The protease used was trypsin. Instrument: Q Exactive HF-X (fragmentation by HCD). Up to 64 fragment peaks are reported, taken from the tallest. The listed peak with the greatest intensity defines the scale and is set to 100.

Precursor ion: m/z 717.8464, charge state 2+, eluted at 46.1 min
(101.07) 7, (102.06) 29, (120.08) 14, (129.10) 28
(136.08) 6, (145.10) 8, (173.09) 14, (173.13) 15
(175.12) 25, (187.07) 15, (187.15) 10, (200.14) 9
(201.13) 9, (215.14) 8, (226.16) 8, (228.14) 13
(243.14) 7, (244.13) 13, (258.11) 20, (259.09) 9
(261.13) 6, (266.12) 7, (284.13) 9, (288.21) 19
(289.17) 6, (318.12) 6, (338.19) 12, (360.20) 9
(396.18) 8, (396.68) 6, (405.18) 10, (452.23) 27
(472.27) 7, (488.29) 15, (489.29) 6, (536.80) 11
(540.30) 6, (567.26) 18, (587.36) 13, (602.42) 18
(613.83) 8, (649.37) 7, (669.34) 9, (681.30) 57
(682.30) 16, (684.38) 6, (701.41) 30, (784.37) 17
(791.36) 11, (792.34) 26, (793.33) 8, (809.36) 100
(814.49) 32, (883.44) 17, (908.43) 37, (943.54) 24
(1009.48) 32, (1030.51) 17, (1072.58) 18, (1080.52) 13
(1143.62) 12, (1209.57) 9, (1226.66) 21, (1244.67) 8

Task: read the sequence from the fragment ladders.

The uncharged mass of the precursor at m/z 717.8464 (2+) is 1433.678 Da.

From a start of water plus a proton (19.018), the y ions read from the C-terminal end:
y1 175.12: +156.10 = R
y2 288.21: +113.09 = L/I
y4 540.30: +252.09 = a mass that would fit D + H
y5 669.34: +129.04 = E
y6 784.37: +115.03 = D
y7 883.44: +99.07 = V
y8 1030.51: +147.07 = F
Gap from the last y ion to MH+: 404.18 = a stretch that the mass alone does not identify

From the N-terminus, the b series, with one proton (1.007) as its origin:
b? 187.07: +186.06 = a mass that would fit W, or A + D, or E + G
b? 258.11: +71.04 = A
b? 405.18: +147.07 = F

The steps fix [186.06 Da]AFFVDE[252.09 Da]LR, where a mass stands for residues that they leave open. Each L may be isoleucine.

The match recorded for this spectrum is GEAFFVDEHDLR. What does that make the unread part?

186.06 = GE (calculated 186.064)
252.09 = HD (calculated 252.086)
The whole peptide comes to 1433.658 Da, against 1433.678 measured.

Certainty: 99%
Peaks accounted for:
- Imm-E, 102.06
- Imm-F, 120.08
- y1, 175.12
- b2, 187.07
- b3, 258.11
- y2, 288.21
- b4, 405.18
- y4, 540.30
- y5, 669.34
- y6, 784.37
- y7, 883.44
- y8, 1030.51
Looks chimeric with: KPYVVNIEEATVQNDNYR (3+), giving b2 226.16, y2 338.19, y3 452.23, b4 488.29, y4 567.26, b5 587.36, y5 681.30, b6 701.41, y6 809.36, b7 814.49, y7 908.43, b8 943.54, y8 1009.48, b9 1072.58, y9 1080.52, b10 1143.62, y10 1209.57, b11 1244.67